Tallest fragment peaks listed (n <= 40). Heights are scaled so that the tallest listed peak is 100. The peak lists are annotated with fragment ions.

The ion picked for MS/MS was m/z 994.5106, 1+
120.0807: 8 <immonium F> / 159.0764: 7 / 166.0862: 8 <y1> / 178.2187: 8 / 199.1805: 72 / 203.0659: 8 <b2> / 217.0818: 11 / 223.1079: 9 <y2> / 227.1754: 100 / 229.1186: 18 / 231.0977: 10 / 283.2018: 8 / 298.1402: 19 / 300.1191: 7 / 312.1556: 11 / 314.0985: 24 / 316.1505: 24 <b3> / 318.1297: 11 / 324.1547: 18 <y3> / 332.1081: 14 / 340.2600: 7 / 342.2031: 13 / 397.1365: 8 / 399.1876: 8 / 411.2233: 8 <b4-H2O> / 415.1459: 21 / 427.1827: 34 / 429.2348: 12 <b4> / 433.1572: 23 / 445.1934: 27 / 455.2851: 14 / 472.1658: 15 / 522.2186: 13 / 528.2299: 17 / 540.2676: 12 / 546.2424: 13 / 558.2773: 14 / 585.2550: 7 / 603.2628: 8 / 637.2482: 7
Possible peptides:
1. DSLLLETGF (prob. 80%)
2. LIIDSETGF (prob. 10%)
3. EVTDLLASF (prob. 5%)

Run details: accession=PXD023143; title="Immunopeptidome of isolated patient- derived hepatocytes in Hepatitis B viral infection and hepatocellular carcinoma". Organism of origin: Homo sapiens. Conditions of this sample: extract: HLA-I bound peptides (immunoprecipitation). No protease digestion was performed before the peptides were measured. The instrument was Orbitrap Fusion Lumos, and the fragmentation method was HCD.